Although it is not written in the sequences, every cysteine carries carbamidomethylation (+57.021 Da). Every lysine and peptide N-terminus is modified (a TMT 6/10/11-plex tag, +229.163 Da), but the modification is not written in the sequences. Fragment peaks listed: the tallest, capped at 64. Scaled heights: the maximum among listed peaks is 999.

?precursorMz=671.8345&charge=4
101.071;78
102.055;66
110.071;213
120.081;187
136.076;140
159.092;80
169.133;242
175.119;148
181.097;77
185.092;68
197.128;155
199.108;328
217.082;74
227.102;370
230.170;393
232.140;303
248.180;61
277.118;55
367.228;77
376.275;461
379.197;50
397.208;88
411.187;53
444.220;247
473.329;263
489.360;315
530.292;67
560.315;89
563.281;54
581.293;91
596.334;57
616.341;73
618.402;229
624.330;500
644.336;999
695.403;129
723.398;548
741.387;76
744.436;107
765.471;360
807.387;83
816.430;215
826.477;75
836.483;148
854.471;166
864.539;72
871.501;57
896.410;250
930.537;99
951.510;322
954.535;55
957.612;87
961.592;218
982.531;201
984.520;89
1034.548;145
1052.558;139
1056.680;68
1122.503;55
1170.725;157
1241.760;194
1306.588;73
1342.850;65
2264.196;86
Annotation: immonium Q (101.07), immonium E (102.06), immonium W (159.09), y(1) (175.12), whole tag (230.17), y(2) (232.14), int. PPTT (397.21), int. PSPE (411.19), y(4) (444.22), b(3) (530.29), int. PPTTPS (581.29), a(4) (616.34), b(4) (644.34), b(5) (741.39), a(6) (826.48), b(6) (854.47), y(8) (896.41), a(7) (954.54), b(7) (982.53), y(10) (1122.50), y(12) (1306.59)
Matches:
* WGGNPLQPPTTPSPEPEPEPDGR 0.99
PTMs: only the fixed ones | Molecular formula: C116[13C]4H179N30[15N]O39 | Mass error: +0.3 ppm | Backbone bonds with an ion: 11 of 22 | Species: Homo sapiens | Order not fixed by the main ion series: W1-G3, P8-T11, P12-S13, P14-E15, P16-E19, P20-D21

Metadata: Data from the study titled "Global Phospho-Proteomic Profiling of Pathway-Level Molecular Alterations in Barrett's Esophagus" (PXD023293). Sample: Homo sapiens. Conditions of this sample: material: esophageal biopsy; multiplexed: Barrett's esophagus, paired adjacent normal and non-Barrett's control biopsies. The proteins had been digested by trypsin. Spectrometer: Q Exactive HF-X. Charge deconvolution was applied to those fragments whose charge was readable.